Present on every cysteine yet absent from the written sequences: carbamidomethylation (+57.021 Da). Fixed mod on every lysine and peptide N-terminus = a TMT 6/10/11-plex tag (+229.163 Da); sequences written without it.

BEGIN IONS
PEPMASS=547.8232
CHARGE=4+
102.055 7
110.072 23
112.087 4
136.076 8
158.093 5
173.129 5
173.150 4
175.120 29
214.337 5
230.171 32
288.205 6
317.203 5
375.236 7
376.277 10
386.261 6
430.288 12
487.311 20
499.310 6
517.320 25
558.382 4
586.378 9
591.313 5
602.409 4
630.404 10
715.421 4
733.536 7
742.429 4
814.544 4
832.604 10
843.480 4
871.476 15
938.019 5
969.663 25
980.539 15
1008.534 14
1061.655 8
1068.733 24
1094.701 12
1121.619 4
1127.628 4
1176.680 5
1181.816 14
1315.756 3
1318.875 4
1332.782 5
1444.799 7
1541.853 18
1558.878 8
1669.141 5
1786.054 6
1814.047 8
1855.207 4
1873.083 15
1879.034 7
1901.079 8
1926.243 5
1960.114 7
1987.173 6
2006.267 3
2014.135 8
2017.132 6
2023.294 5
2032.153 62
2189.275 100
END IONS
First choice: SLSLPERDKISESLR
Probability: 0.99
Chemical formula: C89[13C]8H168N24[15N]2O30; Calculated mass: 2187.2629 Da; Precursor mass error: +0.4 ppm; Share of listed intensity explained: 36%; Residues the ladder does not order: P5-E6, K9-I10, S11-E12
Fragment ions: 175.120 (y1), 288.205 (y2), 375.236 (y3), 591.313 (y5), 1061.655 (y7), 1176.680 (y8), 1332.782 (y9), 1558.878 (y11), 317.203 (b1), 430.288 (b2), 517.320 (b3), 630.404 (b4), 1127.628 (b8), 1814.047 (b12), 1901.079 (b13), 158.093 (y1-NH3), 1315.756 (y9-NH3), 1444.799 (y10-NH3), 1541.853 (y11-NH3), 499.310 (b3-H2O), 602.409 (a4), 1786.054 (a12), 1873.083 (a13), 558.382 (internal KIS), 586.378 (internal DKI), 102.055 (Imm-E), 112.087 (Imm-R-NH3), 230.171 (tag ion)

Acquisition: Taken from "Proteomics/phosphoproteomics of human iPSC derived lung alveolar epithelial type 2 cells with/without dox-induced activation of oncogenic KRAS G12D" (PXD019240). The sample was sourced from Homo sapiens. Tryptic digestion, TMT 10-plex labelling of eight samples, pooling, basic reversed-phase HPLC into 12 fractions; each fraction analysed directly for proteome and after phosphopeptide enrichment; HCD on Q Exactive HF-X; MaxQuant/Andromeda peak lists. The sample: strain: iPSC line with NKX2-1 GFP and SFTPC tdTomato reporters; material: iPSC-derived alveolar epithelial type 2 cells; genotype: doxycycline-inducible KRAS G12D in AAVS1; extract: whole proteome; tmt mix: doxycycline vs vehicle. Proteins were proteolysed with trypsin. What were the spectra measured on? Q Exactive HF-X. Fragments with a clear isotope pattern were recalculated as singly charged ions.